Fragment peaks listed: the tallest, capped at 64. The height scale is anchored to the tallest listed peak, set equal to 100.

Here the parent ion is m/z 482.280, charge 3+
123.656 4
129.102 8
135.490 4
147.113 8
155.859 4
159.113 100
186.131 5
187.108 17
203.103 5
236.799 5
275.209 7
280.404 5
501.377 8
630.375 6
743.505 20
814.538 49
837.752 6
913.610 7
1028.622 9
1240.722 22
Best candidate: SVETDVAELLLKK
Confidence: very strong
Elemental formula: C64H113N15O22; Calculated mass: 1443.8185 Da; Explained intensity: 82%; Bond coverage: 7 of 12; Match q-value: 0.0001; Order taken from the database: S1-V2, E3-D5, E8-L9
Annotated peaks:
  147.113 y1
  275.209 y2
  501.377 y4
  743.505 y6
  814.538 y7
  913.610 y8
  187.108 b2
  129.102 y1-H2O
  1240.722 y11-H2O
  159.113 a2

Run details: The study covers Spodoptera frugiperda and Trichoplusia ni. The sample: strain: High Five; material: cells; extract: tryptic peptides, high pH reversed-phase prefractionated; method: MaxQuant Andromeda peak list, HCD FTMS. The proteins had been digested by trypsin. Note that fragments of known charge are reported as if singly charged.